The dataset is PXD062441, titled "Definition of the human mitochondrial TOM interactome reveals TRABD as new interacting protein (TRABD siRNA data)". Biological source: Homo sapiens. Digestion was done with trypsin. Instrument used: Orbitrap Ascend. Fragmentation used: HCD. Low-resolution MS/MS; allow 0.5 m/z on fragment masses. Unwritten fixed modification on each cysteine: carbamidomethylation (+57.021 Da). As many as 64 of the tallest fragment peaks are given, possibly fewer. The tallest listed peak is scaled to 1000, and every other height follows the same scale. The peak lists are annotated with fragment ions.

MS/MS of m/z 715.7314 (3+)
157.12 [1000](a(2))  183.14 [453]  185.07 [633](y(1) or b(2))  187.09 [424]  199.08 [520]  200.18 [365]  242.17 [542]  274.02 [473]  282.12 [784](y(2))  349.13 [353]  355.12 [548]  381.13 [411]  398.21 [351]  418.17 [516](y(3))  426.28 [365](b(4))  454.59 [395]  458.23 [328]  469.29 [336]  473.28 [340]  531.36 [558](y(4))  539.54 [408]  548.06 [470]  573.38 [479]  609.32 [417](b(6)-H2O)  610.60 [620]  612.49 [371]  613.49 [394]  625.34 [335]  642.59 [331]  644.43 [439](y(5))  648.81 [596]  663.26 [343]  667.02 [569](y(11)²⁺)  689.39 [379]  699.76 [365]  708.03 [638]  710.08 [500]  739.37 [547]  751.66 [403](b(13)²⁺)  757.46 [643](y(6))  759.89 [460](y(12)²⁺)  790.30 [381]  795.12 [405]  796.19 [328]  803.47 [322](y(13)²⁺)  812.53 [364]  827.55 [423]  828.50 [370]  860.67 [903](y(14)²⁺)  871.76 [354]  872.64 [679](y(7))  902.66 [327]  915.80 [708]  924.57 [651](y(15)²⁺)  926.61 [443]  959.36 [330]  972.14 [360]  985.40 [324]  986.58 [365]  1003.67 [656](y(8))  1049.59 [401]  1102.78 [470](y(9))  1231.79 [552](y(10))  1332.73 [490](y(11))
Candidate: AILQNSWTEVMDLILK[Label:13C(6)15N(2)]PR[Label:13C(6)15N(4)] [0.99]
Modified residues: a heavy SILAC label on K16 and a heavy SILAC label on R18 | Theoretical neutral mass: 2144.1783 Da | Precursor mass error: -2.7 ppm | Matched intensity: 38% | Backbone bonds with an ion: 14 of 17 | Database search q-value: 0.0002 | From protein: Pseudouridylate synthase 7 homolog (PUS7, Q96PZ0) | Position in protein: 393-410 | Protein's organism: Homo sapiens | Observed mass: 2144.172 Da | Residues the ladder does not order: A1-L3, P17-R18